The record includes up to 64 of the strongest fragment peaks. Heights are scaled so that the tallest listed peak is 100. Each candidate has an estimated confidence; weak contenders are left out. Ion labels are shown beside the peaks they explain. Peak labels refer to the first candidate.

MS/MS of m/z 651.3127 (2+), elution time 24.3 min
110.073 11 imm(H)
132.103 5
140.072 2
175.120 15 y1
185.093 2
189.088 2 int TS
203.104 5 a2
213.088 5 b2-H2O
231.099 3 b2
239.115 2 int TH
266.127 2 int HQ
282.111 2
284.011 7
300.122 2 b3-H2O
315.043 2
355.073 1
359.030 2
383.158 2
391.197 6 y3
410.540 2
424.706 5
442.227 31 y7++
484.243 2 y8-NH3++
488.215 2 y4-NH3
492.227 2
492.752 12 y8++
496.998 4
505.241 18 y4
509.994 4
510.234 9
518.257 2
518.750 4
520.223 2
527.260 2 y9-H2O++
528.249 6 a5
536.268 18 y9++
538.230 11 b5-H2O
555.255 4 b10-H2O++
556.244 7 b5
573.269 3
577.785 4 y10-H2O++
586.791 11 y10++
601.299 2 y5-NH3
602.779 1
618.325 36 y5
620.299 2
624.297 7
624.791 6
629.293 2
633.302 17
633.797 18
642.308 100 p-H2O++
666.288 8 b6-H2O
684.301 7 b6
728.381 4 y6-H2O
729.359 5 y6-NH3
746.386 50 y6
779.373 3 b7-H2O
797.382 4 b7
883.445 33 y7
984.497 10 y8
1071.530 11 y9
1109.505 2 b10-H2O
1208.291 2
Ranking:
#1 ETSTHQLNSER | 99%
Calculated mass: 1300.6008 Da
Error: +7.7 ppm
Intensity explained: 79%
Precursor neutral mass: 1300.611 Da
Order not shown by the fragments: S9-E10

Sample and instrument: organism=Homo sapiens. Proteins were digested with trypsin. The fragments were produced by HCD.